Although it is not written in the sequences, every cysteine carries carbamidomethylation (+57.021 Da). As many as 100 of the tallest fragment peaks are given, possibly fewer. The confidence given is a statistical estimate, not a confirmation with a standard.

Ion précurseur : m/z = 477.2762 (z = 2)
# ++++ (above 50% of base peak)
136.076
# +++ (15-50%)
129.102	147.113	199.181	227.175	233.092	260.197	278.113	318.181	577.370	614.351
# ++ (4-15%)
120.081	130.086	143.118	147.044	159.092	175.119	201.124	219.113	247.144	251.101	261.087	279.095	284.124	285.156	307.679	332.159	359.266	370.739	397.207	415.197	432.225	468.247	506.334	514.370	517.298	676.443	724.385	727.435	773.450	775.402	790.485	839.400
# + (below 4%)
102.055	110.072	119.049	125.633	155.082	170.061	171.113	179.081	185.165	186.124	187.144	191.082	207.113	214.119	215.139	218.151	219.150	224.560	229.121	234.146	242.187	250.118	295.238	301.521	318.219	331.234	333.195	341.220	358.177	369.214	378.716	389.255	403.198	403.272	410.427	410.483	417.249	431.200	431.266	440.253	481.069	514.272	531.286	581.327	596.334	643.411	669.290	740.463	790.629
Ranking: {"YNVAFVLK": 0.99}
Modified residues: none
Monoisotopic mass: 952.5382 Da
Precursor error: -0.4 ppm
Explained intensity: 45%
Ions assigned: 120.08 immonium F, 129.10 y1-H2O, 130.09 y1-NH3, 136.08 immonium Y, 147.11 y1, 242.19 y2-H2O, 250.12 a2, 260.20 y2, 261.09 b2-NH3, 278.11 b2, 285.16 internal-NVA, 318.18 internal-VAF, 359.27 y3, 417.25 internal-VAFV, 431.27 internal-AFVL, 432.23 internal-NVAF, 506.33 y4, 577.37 y5, 676.44 y6, 773.45 y7-NH3, 790.49 y7

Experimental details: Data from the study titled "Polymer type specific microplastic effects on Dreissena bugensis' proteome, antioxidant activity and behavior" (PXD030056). Organism(s): Dreissena rostriformis bugensis. Conditions of this sample: material: digestive gland. Digestion: trypsin. Acquired on Q Exactive HF-X.